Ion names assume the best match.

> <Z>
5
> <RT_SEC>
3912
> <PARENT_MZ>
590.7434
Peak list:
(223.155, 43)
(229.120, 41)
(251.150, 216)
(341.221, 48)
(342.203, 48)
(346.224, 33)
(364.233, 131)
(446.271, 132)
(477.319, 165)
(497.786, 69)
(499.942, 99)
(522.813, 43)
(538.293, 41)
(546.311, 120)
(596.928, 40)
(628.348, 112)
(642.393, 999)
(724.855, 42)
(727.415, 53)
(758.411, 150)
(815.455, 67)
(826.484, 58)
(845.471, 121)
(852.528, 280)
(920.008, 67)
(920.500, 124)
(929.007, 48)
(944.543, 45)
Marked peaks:
- y6, 642.393
- y8, 852.528
- b2, 251.150
- b4, 477.319
- b13^2, 758.411
- y4, 446.271
- b3, 364.233
- b16-NH3^2, 920.500
- b9^2, 546.311
- b8^2, 497.786
- b16-H2O^2, 920.008
- b16^2, 929.007
- int(LLD), 342.203
- a2, 223.155
- int(LD), 229.120
- b3-H2O, 346.224
Putative peptide: HLILPEKYPPPTELLDLQPLPVSALR
Reliability: 0.90
Modifications: none | Chemical formula: C139H225N33O37 | Precursor mass error: +2.3 ppm | Matched intensity: 78% | Backbone bonds with an ion: 10 of 25 | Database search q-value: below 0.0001

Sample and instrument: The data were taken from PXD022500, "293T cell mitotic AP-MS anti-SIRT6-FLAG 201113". Biological source: Homo sapiens. The sample was digested using trypsin. Acquisition details: instrument Q Exactive HF, fragmentation HCD.